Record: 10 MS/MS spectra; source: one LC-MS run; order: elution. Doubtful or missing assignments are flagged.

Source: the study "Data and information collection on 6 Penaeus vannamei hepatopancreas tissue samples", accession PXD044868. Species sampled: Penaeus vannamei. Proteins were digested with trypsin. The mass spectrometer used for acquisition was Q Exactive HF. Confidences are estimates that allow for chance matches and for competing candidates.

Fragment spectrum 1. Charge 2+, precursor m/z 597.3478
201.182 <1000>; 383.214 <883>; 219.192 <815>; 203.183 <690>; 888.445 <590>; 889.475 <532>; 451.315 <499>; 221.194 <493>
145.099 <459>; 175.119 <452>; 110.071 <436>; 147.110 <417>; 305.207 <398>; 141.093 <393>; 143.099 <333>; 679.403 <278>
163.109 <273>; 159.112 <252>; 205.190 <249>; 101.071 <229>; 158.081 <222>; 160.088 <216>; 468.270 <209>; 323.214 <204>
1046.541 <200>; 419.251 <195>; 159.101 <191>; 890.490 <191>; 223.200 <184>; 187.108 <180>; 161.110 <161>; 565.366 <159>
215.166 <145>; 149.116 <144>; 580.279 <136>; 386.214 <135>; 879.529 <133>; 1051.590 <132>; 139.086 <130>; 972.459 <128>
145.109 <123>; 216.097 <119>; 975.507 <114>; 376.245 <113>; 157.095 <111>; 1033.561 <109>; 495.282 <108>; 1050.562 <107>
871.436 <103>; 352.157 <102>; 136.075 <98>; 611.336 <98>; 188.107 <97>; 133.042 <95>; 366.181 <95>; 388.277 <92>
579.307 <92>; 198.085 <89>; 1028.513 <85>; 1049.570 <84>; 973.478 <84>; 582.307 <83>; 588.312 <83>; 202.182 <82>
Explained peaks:
* 451.315 = y1
* 565.366 = y2
* 679.403 = y3
* 879.529 = y5
* 187.108 = b2
* 495.282 = y6-18^2+
* 159.112 = a2
* 101.071 = imm Q
Rank 1: SVQSLNNK(+304.21)
Estimated probability: 0.70
Alternative assignments: other, 0.30

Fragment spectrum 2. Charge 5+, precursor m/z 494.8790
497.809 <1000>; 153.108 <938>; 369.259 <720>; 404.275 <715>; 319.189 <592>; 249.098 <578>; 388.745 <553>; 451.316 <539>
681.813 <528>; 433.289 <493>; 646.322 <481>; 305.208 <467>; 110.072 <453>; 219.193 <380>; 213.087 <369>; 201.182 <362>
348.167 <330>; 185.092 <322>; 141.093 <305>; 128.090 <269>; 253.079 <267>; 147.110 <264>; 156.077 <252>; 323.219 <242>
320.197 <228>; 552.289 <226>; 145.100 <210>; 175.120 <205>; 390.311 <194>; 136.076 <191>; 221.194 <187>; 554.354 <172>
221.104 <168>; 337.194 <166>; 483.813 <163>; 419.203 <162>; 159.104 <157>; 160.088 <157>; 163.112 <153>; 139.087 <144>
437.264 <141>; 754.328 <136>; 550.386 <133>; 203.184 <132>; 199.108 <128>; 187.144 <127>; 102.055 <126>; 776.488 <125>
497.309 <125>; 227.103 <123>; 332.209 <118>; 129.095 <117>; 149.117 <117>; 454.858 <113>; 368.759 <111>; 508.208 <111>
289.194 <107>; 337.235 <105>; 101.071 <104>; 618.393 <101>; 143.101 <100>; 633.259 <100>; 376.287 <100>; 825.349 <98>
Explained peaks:
* 451.316 = y1
* 437.264 = y4^2+
* 552.289 = y6^2+
* 646.322 = y8^2+
* 369.259 = b1^2+
* 433.289 = b2^2+
* 497.809 = b3^2+
* 554.354 = b4^2+
* 101.071 = imm Q
* 102.055 = imm E
* 110.072 = imm H
Rank 1: (+304.21)-K(+304.21)QELAGMDDEHRK(+304.21) as its M+1 isotope
Estimated probability: 0.99
Alternative assignments: none found
Mods: an iTRAQ 8-plex tag on the N-terminus, an iTRAQ 8-plex tag on K1 and an iTRAQ 8-plex tag on K13
Chemical formula: C84[13C]21H177N30[15N]3O32S
Monoisotopic mass: 2468.3574 Da
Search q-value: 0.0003
Protein match: NUCB1-like N-terminal domain-containing protein (C7M84_011157, A0A423T225)

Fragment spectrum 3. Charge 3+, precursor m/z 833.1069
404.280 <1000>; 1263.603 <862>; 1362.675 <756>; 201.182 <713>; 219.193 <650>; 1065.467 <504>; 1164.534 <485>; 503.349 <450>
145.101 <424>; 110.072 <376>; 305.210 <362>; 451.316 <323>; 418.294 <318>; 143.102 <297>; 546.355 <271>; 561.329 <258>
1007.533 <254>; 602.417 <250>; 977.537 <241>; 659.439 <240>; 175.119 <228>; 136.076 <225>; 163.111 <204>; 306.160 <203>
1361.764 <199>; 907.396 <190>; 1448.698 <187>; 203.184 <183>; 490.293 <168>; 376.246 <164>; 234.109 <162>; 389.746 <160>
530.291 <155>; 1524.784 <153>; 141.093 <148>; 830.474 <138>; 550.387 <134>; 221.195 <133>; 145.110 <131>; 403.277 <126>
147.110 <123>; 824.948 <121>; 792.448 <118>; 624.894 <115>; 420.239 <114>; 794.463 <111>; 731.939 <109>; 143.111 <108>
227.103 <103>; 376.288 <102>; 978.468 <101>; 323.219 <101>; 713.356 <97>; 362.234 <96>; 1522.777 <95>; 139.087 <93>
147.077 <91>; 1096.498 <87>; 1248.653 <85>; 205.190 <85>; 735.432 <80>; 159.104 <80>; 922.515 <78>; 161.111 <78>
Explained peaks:
* 451.316 = y1
* 550.387 = y2
* 794.463 = y4
* 922.515 = y5
* 530.291 = y6^2+
* 362.234 = b1
* 490.293 = b2
* 561.329 = b3
* 830.474 = b6
* 977.537 = b7
* 1248.653 = p^2+
* 110.072 = imm H
* 136.076 = imm Y
Rank 1: (+304.21)-GQAPTAFPEYAHQEDVK(+304.21) as its M+1 isotope
Estimated probability: 0.95
Alternative assignments: none found
Mods: an iTRAQ 8-plex tag on the N-terminus and an iTRAQ 8-plex tag on K17
Chemical formula: C98[13C]14H170N28[15N]2O34
Monoisotopic mass: 2495.2906 Da
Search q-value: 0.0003

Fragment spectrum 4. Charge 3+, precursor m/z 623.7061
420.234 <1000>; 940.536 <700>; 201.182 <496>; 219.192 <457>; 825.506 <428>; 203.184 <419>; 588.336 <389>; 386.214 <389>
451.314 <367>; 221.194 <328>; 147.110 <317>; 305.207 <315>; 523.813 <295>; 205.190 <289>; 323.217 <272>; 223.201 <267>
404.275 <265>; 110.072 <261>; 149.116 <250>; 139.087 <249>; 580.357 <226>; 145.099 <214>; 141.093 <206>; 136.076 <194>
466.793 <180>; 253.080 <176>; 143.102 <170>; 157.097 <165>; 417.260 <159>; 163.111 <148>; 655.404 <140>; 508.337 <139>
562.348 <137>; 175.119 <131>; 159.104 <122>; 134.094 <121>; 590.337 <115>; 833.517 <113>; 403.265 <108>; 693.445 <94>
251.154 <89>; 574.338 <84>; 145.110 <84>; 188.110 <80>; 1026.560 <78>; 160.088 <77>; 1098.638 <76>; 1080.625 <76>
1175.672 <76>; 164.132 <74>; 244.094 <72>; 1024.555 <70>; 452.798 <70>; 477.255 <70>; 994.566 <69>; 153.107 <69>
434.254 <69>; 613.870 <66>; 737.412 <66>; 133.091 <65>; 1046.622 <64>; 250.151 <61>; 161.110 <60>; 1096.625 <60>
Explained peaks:
* 451.314 = y1
* 580.357 = y2
* 693.445 = y3
* 833.517 = b5
* 417.260 = b5^2+
* 466.793 = b6^2+
* 1046.622 = b7
* 523.813 = b7^2+
* 1175.672 = b8
* 588.336 = b8^2+
* 562.348 = y2-18
Rank 1: (+304.21)-RLTSAVNEIEK(+304.21) as its M+1 isotope
Estimated probability: 0.99
Alternative assignments: none found
Mods: an iTRAQ 8-plex tag on the N-terminus and an iTRAQ 8-plex tag on K11
Chemical formula: C67[13C]14H142N22[15N]2O25
Monoisotopic mass: 1867.0988 Da
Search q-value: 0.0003

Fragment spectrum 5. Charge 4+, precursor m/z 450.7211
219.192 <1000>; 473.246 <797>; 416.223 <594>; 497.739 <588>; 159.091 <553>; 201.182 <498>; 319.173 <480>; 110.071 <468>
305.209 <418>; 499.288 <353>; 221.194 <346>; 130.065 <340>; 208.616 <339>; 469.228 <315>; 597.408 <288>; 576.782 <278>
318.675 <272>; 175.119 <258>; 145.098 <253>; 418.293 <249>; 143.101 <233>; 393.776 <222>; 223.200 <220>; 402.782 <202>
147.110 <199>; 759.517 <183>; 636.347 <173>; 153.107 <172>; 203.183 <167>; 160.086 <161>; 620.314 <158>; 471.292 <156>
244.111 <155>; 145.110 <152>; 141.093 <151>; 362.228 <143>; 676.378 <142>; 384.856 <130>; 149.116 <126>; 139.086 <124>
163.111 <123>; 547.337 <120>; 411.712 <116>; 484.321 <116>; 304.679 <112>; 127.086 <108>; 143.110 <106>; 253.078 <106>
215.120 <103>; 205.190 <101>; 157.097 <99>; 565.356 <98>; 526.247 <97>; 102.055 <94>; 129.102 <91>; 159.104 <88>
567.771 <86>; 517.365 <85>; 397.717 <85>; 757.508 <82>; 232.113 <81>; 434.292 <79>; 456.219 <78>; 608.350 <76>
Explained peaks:
* 175.119 = y1
* 319.173 = y3
* 160.086 = y3^2+
* 416.223 = y4
* 208.616 = y4^2+
* 473.246 = y5
* 620.314 = y6
* 362.228 = b1
* 499.288 = b2
* 636.347 = b3
* 318.675 = b3^2+
* 411.712 = b4^2+
* 469.228 = b5^2+
* 497.739 = b6^2+
* 456.219 = y5-17
* 471.292 = a2
* 608.350 = a3
* 110.071 = imm H
* 159.091 = imm W
* 305.209 = whole tag
Rank 1: (+304.21)-GHHWDGWFGPSGR
Estimated probability: 0.99
Alternative assignments: none found
Mods: an iTRAQ 8-plex tag on the N-terminus
Chemical formula: C76[13C]7H110N25[15N]O20
Monoisotopic mass: 1798.8595 Da
Error: -2.3 ppm
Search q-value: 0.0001
Protein match: Putative arylsulfatase B (C7M84_019351, A0A3R7LZ14)
Peptide ends: one end was not made by the enzyme

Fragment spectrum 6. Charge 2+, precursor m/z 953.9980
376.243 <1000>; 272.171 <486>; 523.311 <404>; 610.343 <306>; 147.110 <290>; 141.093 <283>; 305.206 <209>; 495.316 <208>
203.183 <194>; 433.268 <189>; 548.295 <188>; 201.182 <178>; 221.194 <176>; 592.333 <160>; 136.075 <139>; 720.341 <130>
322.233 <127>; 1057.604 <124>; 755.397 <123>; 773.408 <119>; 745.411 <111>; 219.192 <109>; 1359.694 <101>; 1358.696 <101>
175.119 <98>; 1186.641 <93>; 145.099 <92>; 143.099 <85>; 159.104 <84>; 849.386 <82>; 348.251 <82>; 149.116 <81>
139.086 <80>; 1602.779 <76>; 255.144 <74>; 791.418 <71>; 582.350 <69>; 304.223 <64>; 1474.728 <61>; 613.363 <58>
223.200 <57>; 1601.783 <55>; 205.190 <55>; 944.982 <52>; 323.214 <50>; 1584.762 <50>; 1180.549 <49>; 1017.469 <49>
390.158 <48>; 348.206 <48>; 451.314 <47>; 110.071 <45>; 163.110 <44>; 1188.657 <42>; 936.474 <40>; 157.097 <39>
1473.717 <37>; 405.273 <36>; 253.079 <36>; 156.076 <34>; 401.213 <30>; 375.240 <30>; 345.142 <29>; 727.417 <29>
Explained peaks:
* 175.119 = y1
* 272.171 = y2
* 401.213 = y3
* 613.363 = y5
* 1057.604 = y9
* 1186.641 = y10
* 1358.696 = y12
* 1473.717 = y13
* 433.268 = b1
* 548.295 = b2
* 720.341 = b4
* 849.386 = b5
* 1017.469 = b7
* 1180.549 = b8
* 255.144 = y2-17
* 405.273 = a1
* 944.982 = p-17^2+
* 136.075 = imm Y
* 1359.694 = y12 isotope
* 1474.728 = y13 isotope
Rank 1: (+304.21)-QDGDEPAYILVEPR as its M+1 isotope
Estimated probability: 0.99
Alternative assignments: none found
Mods: an iTRAQ 8-plex tag on the N-terminus
Chemical formula: C77[13C]7H132N21[15N]O28
Monoisotopic mass: 1904.9787 Da
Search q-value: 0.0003
Protein match: Putative sulfate transporter (C7M84_010388, A0A423T4G5)

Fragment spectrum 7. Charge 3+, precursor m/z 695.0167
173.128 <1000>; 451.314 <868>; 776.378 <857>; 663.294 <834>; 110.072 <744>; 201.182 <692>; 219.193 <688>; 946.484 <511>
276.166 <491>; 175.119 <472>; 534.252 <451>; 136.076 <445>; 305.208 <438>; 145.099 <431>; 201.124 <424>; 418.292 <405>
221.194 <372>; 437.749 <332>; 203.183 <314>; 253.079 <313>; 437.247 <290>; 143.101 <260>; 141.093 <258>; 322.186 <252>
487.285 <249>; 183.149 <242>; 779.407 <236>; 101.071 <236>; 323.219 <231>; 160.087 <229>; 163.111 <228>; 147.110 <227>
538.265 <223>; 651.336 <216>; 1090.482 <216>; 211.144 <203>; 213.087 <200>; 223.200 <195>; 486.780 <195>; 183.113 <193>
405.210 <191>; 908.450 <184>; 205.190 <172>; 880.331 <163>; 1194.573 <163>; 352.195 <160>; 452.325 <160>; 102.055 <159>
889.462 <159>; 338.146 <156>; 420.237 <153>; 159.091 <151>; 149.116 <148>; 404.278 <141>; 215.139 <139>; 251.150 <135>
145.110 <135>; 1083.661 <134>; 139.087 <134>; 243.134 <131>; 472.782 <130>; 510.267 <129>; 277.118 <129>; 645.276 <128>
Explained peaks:
* 175.119 = y1
* 276.166 = y2
* 405.210 = y3
* 534.252 = y4
* 663.294 = y5
* 776.378 = y6
* 889.462 = y7
* 946.484 = y8
* 201.124 = b2
* 538.265 = b5
* 779.407 = b7
* 908.450 = b8
* 1194.573 = b11
* 183.113 = b2-18
* 173.128 = a2
* 510.267 = a5
* 322.186 = int. AHL
* 338.146 = int. EAH
* 101.071 = imm Q
* 102.055 = imm E
* 110.072 = imm H
Rank 1: SLEAHLQETQGLLEEETR
Estimated probability: 0.99
Alternative assignments: none found
Mods: none
Chemical formula: C87H143N25O34
Monoisotopic mass: 2082.0229 Da
Error: +2.6 ppm
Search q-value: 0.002
Protein match: Putative myosin heavy chain, non-muscle-like (C7M84_023302, A0A3R7MQU7)

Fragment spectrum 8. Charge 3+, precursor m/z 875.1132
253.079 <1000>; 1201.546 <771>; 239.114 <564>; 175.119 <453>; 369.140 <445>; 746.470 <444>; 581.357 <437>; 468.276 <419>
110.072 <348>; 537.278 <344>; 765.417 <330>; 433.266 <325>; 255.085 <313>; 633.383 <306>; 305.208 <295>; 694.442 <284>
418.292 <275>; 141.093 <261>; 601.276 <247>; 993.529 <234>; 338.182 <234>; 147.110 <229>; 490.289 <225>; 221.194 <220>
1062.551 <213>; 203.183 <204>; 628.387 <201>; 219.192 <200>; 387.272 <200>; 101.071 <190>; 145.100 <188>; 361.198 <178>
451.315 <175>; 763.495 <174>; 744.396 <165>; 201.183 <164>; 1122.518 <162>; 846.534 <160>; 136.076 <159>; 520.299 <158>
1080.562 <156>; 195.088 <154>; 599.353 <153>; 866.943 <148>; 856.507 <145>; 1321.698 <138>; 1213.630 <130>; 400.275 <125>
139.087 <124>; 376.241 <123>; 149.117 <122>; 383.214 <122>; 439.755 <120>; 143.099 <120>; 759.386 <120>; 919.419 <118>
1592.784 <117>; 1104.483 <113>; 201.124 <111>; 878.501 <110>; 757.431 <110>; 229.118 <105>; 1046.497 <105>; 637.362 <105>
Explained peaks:
* 175.119 = y1
* 387.272 = y3
* 599.353 = y5
* 759.386 = y6
* 919.419 = y7
* 1104.483 = y9
* 1201.546 = y10
* 601.276 = y10^2+
* 490.289 = b2
* 637.362 = b3
* 765.417 = b4
* 878.501 = b5
* 993.529 = b6
* 1080.562 = b7
* 1321.698 = b9
* 1062.551 = b7-18
* 101.071 = imm Q
Rank 1: (+304.21)-GQFQLDSLQVPGQC(+57.02)C(+57.02)PDIVR as its M+2 isotope
Estimated probability: 0.99
Alternative assignments: none found
Mods: an iTRAQ 8-plex tag on the N-terminus, carbamidomethylation on C14 and carbamidomethylation on C15
Chemical formula: C105[13C]7H181N32[15N]O35S2
Monoisotopic mass: 2620.3044 Da
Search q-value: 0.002
Protein match: Putative hemocytin (C7M84_019118, A0A3R7P7D5)

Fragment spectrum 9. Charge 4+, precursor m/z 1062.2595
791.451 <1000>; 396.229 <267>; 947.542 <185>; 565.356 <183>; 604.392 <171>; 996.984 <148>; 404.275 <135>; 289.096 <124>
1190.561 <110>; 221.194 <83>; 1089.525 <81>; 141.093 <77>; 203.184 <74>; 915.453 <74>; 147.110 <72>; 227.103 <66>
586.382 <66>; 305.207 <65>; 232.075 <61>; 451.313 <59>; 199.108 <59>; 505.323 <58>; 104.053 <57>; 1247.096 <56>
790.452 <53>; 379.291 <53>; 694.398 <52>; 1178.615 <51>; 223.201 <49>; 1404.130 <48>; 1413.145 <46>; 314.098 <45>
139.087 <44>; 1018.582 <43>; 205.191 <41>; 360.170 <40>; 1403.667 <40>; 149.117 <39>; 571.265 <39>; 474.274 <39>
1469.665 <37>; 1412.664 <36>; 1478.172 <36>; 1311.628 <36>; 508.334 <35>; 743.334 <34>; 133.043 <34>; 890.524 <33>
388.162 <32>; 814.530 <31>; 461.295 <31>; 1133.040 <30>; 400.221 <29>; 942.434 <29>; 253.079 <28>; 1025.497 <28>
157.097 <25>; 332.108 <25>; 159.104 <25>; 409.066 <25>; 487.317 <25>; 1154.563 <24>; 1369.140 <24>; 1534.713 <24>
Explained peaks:
* 451.313 = y1
* 508.334 = y2
* 565.356 = y3
* 694.398 = y4
* 791.451 = y5
* 396.229 = y5^2+
* 890.524 = y6
* 947.542 = y7
* 474.274 = y7^2+
* 1018.582 = y8
* 1178.615 = y9
* 404.275 = b1
* 915.453 = b14^2+
* 996.984 = b15^2+
* 1025.497 = b16^2+
* 1089.525 = b17^2+
* 1133.040 = b18^2+
* 1190.561 = b19^2+
* 1247.096 = b20^2+
* 1311.628 = b21^2+
* 1369.140 = b22^2+
* 1412.664 = b23^2+
* 1478.172 = b24^2+
* 1534.713 = b25^2+
* 1403.667 = b23-18^2+
* 1404.130 = b23-17^2+
* 1469.665 = b24-17^2+
* 157.097 = int. GV
* 199.108 = int. PE-28
* 227.103 = int. PE
* 232.075 = int. C(+57.02)A
* 289.096 = int. C(+57.02)AG
* 314.098 = int. EDS-18
* 332.108 = int. EDS
* 388.162 = int. C(+57.02)AGV
* 104.053 = imm M
* 133.043 = imm C(cam)
Rank 1: (+304.21)-VS(-18.01)VPIVSDDEC(+57.02)RDAYGQSDIEDSMIC(+57.02)AGVPEGGK(+304.21)
Estimated probability: 0.20
Alternative assignments: (+304.21)-VSVPIVS(-18.01)DDEC(+57.02)RDAYGQSDIEDSMIC(+57.02)AGVPEGGK(+304.21), 0.20; (+304.21)-VSVPIVSDDEC(+57.02)RD(-18.01)AYGQSDIEDSMIC(+57.02)AGVPEGGK(+304.21), 0.15; (+304.21)-VSVPIVSD(-18.01)DEC(+57.02)RDAYGQSDIEDSMIC(+57.02)AGVPEGGK(+304.21), 0.10; other, 0.35

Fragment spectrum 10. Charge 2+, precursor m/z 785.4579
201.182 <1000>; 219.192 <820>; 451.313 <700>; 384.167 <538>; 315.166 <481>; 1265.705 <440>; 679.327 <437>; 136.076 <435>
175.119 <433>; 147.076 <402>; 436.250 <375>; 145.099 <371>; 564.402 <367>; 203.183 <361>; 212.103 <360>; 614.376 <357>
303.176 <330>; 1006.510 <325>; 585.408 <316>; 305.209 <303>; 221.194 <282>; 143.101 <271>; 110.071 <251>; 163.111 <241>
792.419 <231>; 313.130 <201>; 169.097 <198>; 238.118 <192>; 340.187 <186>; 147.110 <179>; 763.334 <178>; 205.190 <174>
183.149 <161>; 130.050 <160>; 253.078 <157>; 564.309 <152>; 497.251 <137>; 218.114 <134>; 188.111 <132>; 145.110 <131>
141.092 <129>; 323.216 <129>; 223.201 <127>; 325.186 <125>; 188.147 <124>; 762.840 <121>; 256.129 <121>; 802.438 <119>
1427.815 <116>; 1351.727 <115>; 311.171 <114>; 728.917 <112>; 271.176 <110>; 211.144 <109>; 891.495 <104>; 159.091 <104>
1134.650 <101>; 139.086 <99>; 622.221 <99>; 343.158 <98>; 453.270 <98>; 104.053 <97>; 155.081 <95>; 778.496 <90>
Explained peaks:
* 564.402 = y2
* 778.496 = y4
* 1134.650 = y7
* 436.250 = b1
* 564.309 = b2
* 679.327 = b3
* 792.419 = b4
* 891.495 = b5
* 1006.510 = b6
* 104.053 = imm M
* 305.209 = whole tag
Rank 1: (+304.21)-MQDLVDK(+304.21)L
Estimated probability: 0.65
Alternative assignments: other, 0.35